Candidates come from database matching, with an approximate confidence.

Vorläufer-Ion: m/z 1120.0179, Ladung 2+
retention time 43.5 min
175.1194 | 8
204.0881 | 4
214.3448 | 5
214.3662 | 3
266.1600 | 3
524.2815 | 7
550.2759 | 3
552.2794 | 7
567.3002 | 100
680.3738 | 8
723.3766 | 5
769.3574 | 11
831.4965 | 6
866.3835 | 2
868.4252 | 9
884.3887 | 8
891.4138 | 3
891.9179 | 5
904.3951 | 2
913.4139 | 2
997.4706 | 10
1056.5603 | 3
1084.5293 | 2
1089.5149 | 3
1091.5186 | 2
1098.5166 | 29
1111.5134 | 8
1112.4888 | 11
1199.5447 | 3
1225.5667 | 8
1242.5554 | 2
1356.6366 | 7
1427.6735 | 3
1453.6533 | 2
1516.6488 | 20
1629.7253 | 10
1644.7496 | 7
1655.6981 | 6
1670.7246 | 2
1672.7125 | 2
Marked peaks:
* 175.1194 = y1
* 567.3002 = y5
* 769.3574 = y7
* 884.3887 = y8
* 997.4706 = y9
* 1112.4888 = y10
* 1225.5667 = y11
* 1356.6366 = y12
* 1516.6488 = y13
* 552.2794 = b5
* 723.3766 = b6
* 1242.5554 = b10
* 1672.7125 = b14
* 550.2759 = y5-NH3
* 1670.7246 = y14-NH3
* 904.3951 = y15-NH3^2+
* 866.3835 = b7-NH3
* 1453.6533 = b12-NH3
* 1655.6981 = b14-NH3
* 524.2815 = a5
* 1111.5134 = prec-NH3^2+
Proposed peptide: TALEHK[Carbamyl]C[Carbamidomethyl]MLDIDSDPHSAR, probability 0.60; else [Carbamyl]-TALEHKC[Carbamidomethyl]MLDIDSDPHSAR, probability 0.20; else another sequence or form, probability 0.20
These differ only in where the modification sits.
Observed mass: 2238.021 Da

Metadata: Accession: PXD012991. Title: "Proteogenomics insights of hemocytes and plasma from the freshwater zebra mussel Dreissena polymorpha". Organism(s): Dreissena polymorpha. Protease used: trypsin. Spectra were acquired on Q Exactive.